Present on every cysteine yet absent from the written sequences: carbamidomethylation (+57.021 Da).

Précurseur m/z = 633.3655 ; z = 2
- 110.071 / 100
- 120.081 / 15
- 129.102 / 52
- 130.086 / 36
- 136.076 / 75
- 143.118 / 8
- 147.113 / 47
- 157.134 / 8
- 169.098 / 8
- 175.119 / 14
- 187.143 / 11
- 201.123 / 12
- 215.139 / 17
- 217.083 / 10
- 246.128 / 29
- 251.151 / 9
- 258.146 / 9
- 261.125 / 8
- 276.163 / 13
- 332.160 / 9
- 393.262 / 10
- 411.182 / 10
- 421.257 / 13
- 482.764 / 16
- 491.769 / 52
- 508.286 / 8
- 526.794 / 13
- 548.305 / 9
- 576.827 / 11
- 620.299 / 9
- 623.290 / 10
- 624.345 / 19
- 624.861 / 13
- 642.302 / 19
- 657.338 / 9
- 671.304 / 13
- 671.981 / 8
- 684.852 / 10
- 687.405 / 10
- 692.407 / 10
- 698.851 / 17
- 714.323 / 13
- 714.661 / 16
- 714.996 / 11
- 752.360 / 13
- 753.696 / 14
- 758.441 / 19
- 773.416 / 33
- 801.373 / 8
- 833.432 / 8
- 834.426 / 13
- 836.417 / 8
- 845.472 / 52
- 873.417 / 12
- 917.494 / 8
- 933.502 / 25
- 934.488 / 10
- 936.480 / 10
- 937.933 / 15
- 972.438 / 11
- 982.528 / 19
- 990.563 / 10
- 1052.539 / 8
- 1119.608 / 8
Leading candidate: LGIHSALLNAEK (99%)
Monoisotopic mass: 1264.7139 Da; Error: +2.0 ppm; Bond coverage: 9 of 11; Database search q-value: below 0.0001; Neutral mass: 1264.716 Da; Stretches of unproven order: L8-A10
Interpreted peaks:
- 110.071 / 100 "imm H"
- 120.081 / 15 "?"
- 129.102 / 52 "y1-H2O+"
- 130.086 / 36 "y1-NH3+"
- 136.076 / 75 "?"
- 143.118 / 8 "a2+"
- 147.113 / 47 "y1+"
- 157.134 / 8 "?"
- 169.098 / 8 "?"
- 175.119 / 14 "?"
- 187.143 / 11 "?"
- 201.123 / 12 "?"
- 215.139 / 17 "?"
- 217.083 / 10 "?"
- 246.128 / 29 "?"
- 251.151 / 9 "internal-IH"
- 258.146 / 9 "y2-H2O+"
- 261.125 / 8 "?"
- 276.163 / 13 "?"
- 332.160 / 9 "?"
- 393.262 / 10 "a4+"
- 411.182 / 10 "?"
- 421.257 / 13 "b4+"
- 482.764 / 16 "y9-H2O++"
- 491.769 / 52 "y9++"
- 508.286 / 8 "b5+"
- 526.794 / 13 "?"
- 548.305 / 9 "y10++"
- 576.827 / 11 "y11++"
- 620.299 / 9 "?"
- 623.290 / 10 "?"
- 624.345 / 19 "?"
- 624.861 / 13 "prec-NH3++"
- 642.302 / 19 "?"
- 657.338 / 9 "?"
- 671.304 / 13 "?"
- 671.981 / 8 "?"
- 684.852 / 10 "?"
- 687.405 / 10 "y6+"
- 692.407 / 10 "b7+"
- 698.851 / 17 "?"
- 714.323 / 13 "?"
- 714.661 / 16 "?"
- 714.996 / 11 "?"
- 752.360 / 13 "?"
- 753.696 / 14 "?"
- 758.441 / 19 "y7+"
- 773.416 / 33 "?"
- 801.373 / 8 "?"
- 833.432 / 8 "?"
- 834.426 / 13 "?"
- 836.417 / 8 "?"
- 845.472 / 52 "y8+"
- 873.417 / 12 "?"
- 917.494 / 8 "?"
- 933.502 / 25 "?"
- 934.488 / 10 "?"
- 936.480 / 10 "?"
- 937.933 / 15 "?"
- 972.438 / 11 "?"
- 982.528 / 19 "y9+"
- 990.563 / 10 "b10+"
- 1052.539 / 8 "?"
- 1119.608 / 8 "b11+"

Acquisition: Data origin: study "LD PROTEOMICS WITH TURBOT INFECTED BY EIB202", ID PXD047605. Species of origin: Scophthalmus maximus. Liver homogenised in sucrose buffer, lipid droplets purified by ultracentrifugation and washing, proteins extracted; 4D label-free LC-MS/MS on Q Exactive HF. Sample details: material: liver lipid droplets; time: 48 hours post-injection; treatment: PBS injection (control). Peptides were generated by digestion with trypsin. Data were collected with HCD fragmentation on Q Exactive HF.